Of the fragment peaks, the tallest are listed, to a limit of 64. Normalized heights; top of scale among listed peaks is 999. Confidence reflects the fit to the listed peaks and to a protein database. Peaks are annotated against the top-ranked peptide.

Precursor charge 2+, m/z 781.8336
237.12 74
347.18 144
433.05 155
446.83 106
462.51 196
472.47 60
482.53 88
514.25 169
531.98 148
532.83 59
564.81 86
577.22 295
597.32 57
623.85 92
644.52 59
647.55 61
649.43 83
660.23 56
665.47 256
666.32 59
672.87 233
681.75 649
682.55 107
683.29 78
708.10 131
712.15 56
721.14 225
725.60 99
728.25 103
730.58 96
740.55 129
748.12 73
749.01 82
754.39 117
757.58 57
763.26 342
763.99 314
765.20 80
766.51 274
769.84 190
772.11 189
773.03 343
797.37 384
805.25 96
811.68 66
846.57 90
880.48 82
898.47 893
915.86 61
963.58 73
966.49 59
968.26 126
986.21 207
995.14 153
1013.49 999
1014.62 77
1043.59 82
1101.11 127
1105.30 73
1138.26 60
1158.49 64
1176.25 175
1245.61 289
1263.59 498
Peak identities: 347.18 y3, 462.51 y4, 577.22 y5, 740.55 y6, 797.37 y7, 898.47 y8, 1013.49 y9, 1263.59 y11, 681.75 y12++, 665.47 b6, 766.51 b7, 880.48 y8-H2O, 1158.49 y10-H2O, 647.55 b6-H2O, 1245.61 y11-H2O or a12, 773.03 parent-H2O++, 666.32 b6 isotope, 1014.62 y9 isotope
Peptide: VTVSYDTGYDDGDR [0.99]
Elemental formula: C65H95N17O28; Explained intensity: 52%; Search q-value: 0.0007; Measured neutral mass: 1561.653 Da; Peptide ends: one end was not made by the enzyme; Order not shown by the fragments: V1-T2, S4-Y5, G12-R14

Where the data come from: The sample was taken from Verticillium longisporum. The sample: strain: Vl43; material: culture supernatant (exoproteome); medium: simulated xylem medium; time: 4 days in test medium after 4 days pre-culture. The enzyme used for digestion was trypsin. Precursors were fragmented using CID; instrument: LTQ Orbitrap Velos. Expect fragment mass errors of up to 0.5 m/z.